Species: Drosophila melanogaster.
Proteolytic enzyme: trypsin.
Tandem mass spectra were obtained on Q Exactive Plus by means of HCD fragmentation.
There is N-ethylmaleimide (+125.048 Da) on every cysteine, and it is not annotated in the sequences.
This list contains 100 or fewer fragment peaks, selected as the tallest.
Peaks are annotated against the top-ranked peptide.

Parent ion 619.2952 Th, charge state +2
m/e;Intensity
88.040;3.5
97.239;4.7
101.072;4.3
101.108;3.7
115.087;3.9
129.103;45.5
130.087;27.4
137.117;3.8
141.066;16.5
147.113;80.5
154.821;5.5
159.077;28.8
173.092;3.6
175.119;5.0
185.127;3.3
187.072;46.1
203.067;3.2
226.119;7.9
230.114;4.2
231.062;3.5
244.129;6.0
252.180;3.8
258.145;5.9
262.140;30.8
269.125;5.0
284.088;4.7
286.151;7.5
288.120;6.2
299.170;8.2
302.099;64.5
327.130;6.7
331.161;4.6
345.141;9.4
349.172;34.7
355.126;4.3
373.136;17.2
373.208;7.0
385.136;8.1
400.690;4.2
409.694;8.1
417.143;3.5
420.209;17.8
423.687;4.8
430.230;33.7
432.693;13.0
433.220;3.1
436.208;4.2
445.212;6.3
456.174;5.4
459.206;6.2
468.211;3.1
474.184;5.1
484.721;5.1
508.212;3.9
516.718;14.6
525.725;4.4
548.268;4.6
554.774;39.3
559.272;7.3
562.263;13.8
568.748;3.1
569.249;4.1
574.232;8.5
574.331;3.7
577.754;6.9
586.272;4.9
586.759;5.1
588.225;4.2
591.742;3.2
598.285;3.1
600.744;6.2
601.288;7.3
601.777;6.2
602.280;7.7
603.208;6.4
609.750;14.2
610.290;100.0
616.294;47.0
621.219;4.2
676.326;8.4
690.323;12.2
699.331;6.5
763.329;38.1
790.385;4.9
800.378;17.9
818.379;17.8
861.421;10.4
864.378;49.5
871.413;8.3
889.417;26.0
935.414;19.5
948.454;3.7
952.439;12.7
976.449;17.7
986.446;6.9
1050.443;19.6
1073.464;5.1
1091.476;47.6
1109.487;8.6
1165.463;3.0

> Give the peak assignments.
m/z 147.113: y1 +K
m/z 262.140: y2 +D
m/z 349.172: y3 +S
m/z 420.209: y4 +A
m/z 548.268: y5 +Q
m/z 676.326: y6 +Q
m/z 952.439: y8 +FE
m/z 554.774: y9++ +R
m/z 286.151: b2 +ER
m/z 433.220: b3 +F
m/z 562.263: b4 +E
m/z 690.323: b5 +Q
m/z 818.379: b6 +Q
m/z 409.694: b6++
m/z 889.417: b7 +A
m/z 445.212: b7++
m/z 976.449: b8 +S
m/z 1091.476: b9 +D
m/z 129.103: y1-H2O
m/z 130.087: y1-NH3
m/z 244.129: y2-H2O
m/z 331.161: y3-H2O
m/z 935.414: y8-NH3
m/z 468.211: y8-NH3++
m/z 269.125: b2-NH3
m/z 400.690: b6-H2O++
m/z 871.413: b7-H2O
m/z 436.208: b7-H2O++
m/z 1073.464: b9-H2O
m/z 790.385: a6
m/z 861.421: a7
m/z 948.454: a8
m/z 610.290: precursor-H2O++
m/z 141.066: AS-H2O internal
m/z 159.077: AS internal
m/z 203.067: SD internal
m/z 88.040: imm D
m/z 101.072: imm Q
m/z 101.108: imm K

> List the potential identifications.
ERFEQQASDK
How sure: high
Close rivals: nothing close
Likely co-fragmented peptide: ADDATM(ox)GEGPEK (2+), giving b2 187.072, b3 302.099, b4 373.136, y3 373.208, y4 430.230, b5 474.184, y5 559.272, y6 616.294, b6 621.219, y7 763.329, y8 864.378, y10 1050.443, y11 1165.463